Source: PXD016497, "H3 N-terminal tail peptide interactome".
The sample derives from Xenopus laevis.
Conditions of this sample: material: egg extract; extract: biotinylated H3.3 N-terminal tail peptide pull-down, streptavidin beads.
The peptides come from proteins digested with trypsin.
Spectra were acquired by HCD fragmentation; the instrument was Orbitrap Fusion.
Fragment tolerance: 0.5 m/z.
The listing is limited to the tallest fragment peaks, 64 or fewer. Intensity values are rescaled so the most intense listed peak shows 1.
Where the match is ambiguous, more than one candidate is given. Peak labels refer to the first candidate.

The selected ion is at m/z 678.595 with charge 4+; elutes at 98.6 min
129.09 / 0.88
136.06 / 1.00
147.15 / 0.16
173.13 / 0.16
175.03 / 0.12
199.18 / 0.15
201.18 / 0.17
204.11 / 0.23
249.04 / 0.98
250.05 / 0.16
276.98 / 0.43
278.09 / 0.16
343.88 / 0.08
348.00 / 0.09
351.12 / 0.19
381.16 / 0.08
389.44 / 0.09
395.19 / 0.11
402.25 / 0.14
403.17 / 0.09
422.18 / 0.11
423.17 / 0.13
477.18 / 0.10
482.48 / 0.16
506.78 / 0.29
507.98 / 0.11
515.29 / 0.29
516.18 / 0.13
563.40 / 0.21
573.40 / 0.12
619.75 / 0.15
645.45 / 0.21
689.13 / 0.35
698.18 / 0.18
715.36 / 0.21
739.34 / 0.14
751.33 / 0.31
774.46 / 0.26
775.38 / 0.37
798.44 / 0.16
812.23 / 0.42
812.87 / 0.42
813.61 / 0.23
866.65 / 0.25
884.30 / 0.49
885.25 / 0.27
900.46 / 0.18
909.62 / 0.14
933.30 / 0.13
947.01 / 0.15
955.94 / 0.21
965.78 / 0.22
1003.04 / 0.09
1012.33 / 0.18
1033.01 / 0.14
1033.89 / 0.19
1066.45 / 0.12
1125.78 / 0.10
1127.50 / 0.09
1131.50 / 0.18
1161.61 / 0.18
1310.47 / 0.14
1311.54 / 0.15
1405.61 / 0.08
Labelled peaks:
* 136.06 = Y immonium
* 249.04 = a2
* 129.09 = y1-H2O
* 884.30 = y8
* 276.98 = b2
* 812.23 = y22^3
* 689.13 = y18^3
* 751.33 = y20^3
* 506.78 = y9^2
* 885.25 = y8 13C
* 866.65 = y23^3
* 204.11 = y2
* 563.40 = y10^2
* 351.12 = y3
* 1012.33 = y9
* 698.18 = y6
* 1161.61 = y21^2
* 900.46 = y16^2
* 1033.01 = y18^2
* 422.18 = y4
* 1125.78 = y20^2
Possible peptides: {"IYIASVHQDLSDEDIKSVFEAFGK": 0.99}
Theoretical neutral mass: 2710.3490 Da; Explained intensity: 52%; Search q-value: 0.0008